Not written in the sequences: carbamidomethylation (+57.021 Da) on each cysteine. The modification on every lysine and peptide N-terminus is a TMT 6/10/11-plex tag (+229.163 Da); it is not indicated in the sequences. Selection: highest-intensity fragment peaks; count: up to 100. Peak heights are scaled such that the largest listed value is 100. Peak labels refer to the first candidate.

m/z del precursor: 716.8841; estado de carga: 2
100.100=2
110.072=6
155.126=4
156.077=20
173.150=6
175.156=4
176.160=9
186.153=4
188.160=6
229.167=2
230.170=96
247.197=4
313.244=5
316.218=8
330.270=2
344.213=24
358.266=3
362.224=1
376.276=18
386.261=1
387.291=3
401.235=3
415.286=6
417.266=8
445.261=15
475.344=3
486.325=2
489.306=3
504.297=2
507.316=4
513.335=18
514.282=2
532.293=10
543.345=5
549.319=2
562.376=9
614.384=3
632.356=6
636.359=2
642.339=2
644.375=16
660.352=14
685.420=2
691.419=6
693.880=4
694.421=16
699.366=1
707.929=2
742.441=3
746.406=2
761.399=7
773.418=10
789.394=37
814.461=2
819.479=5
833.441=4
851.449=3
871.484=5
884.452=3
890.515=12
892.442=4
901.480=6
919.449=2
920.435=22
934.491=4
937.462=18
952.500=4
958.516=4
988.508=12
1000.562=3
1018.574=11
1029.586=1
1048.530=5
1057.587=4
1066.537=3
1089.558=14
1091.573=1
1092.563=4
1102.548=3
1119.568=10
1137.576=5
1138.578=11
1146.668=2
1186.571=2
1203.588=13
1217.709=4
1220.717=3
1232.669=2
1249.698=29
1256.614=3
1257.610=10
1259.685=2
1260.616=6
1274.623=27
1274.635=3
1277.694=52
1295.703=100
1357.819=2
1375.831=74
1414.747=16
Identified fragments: 110.072 immonium H, 156.077 y1, 230.170 cleaved tag, 316.218 a1, 344.213 b1, 417.266 a2, 445.261 b2, 504.297 a3, 513.335 y2, 514.282 b3-H2O, 532.293 b3, 632.356 a4, 642.339 b4-H2O, 644.375 y3, 660.352 b4, 746.406 internal-QEMK, 761.399 a5, 773.418 y4, 789.394 b5, 884.452 y5-NH3, 892.442 a6, 901.480 y5, 920.435 b6, 988.508 y6, 1089.558 y7, 1249.698 a7, 1259.685 b7-H2O, 1277.694 b7
Best match: NTSQEMKH
Confidence in the match: 0.99
Alternative assignments: none in contention
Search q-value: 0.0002
Neutral mass: 1431.754 Da
Order not fixed by the main ion series: none

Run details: The biological source of the sample is Staphylococcus aureus. Conditions of this sample: tmt mix: ticagrelor doses and temperatures (2D thermal proteome profiling). Protease for the digest: trypsin. Run on Q Exactive.